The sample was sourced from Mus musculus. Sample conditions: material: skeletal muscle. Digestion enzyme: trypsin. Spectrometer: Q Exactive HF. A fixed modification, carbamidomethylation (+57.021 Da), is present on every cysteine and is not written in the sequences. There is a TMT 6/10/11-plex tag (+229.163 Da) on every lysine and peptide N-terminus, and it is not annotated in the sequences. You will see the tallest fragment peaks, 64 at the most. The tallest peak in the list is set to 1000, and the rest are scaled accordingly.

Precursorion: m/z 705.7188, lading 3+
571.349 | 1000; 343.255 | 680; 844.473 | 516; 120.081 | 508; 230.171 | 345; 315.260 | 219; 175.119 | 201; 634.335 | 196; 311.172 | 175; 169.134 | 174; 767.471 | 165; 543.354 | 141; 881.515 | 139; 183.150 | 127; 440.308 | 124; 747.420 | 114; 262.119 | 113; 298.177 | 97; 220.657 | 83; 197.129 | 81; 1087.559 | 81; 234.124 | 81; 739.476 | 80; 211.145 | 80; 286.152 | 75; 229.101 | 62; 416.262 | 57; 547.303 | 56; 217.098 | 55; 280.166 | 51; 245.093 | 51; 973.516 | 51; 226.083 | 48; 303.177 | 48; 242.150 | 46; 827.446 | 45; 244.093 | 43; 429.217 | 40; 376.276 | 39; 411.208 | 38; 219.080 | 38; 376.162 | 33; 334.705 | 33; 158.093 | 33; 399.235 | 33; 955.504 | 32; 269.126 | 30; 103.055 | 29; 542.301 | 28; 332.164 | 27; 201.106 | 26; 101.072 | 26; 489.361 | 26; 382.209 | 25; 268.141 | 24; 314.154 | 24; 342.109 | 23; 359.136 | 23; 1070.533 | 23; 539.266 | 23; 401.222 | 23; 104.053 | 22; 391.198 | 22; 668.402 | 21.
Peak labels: y1 175.12, y2 303.18, y3 416.26, y4 547.30, y5 634.34, y6 747.42, y7 844.47, y8 973.52, y9 1087.56, b1 343.26, b2 440.31, b3 571.35, b4 668.40, b5 767.47, b6 881.52, y1-17 158.09, y2-17 286.15, y3-17 399.24, y7-17 827.45, y8-18 955.50, y9-17 1070.53, a1 315.26, a3 543.35, a5 739.48, int. PV-28 169.13, int. PL-28 183.15, int. PV 197.13, int. PM-28 201.11, int. PL 211.15, int. SM 219.08, int. NE-18 226.08, int. PM 229.10, int. NF-28 234.12, int. LQ 242.15, int. NE 244.09, int. NF 262.12, int. PLS-18 280.17, int. PLS 298.18, int. PVN 311.17, int. LSM-18 314.15, int. LSM 332.16, int. NFN 376.16, int. PLSM 429.22, int. PMPVN 539.27, int. PLSML 542.30, immonium Q 101.07, immonium M 104.05, immonium F 120.08, whole tag 230.17
Putative peptide: IPMPVNFNEPLSMLQR 99%
Elemental formula: C92[13C]4H156N23[15N]O25S2; Calculated monoisotopic mass: 2114.1219 Da; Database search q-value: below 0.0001; Observed mass: 2114.135 Da; Order not shown by the fragments: none